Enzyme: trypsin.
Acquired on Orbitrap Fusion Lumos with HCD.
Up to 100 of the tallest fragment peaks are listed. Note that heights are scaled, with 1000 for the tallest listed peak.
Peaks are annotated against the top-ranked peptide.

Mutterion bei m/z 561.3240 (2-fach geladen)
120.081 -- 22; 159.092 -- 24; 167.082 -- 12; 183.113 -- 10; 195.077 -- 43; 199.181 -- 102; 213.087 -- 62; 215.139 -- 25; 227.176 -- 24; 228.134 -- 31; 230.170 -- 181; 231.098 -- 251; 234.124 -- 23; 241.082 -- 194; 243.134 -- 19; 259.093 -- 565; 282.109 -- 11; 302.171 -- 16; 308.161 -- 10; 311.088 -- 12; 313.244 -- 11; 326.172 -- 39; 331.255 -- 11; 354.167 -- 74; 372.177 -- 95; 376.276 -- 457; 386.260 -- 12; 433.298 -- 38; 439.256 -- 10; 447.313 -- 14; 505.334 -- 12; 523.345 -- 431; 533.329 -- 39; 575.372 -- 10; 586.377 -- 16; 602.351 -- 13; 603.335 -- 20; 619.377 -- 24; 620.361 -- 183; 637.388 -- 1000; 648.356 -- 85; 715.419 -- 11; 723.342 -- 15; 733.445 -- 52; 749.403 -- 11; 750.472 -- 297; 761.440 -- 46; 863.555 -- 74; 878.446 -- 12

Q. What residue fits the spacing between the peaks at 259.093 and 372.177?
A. The observed gap, 113.084, agrees with the residue mass of leucine or isoleucine (L/I), 113.084.

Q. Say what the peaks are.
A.
- 376.28: y1
- 523.35: y2
- 637.39: y3
- 750.47: y4
- 863.56: y5
- 259.09: b2
- 372.18: b3
- 505.33: y2-H2O
- 619.38: y3-H2O
- 620.36: y3-NH3
- 733.45: y4-NH3
- 241.08: b2-H2O
- 354.17: b3-H2O
- 231.10: a2
- 199.18: LI-CO internal
- 215.14: EL-CO internal
- 227.18: LI internal
- 228.13: IN internal
- 243.13: EL internal
- 120.08: imm. F
- 230.17: tag ion

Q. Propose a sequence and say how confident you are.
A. EELINFK[TMT6plex] - 0.99

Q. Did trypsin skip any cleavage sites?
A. No missed cleavages.

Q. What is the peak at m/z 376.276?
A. m/z 376.276 is due to y1, that is, the last residue (K), charge 1+.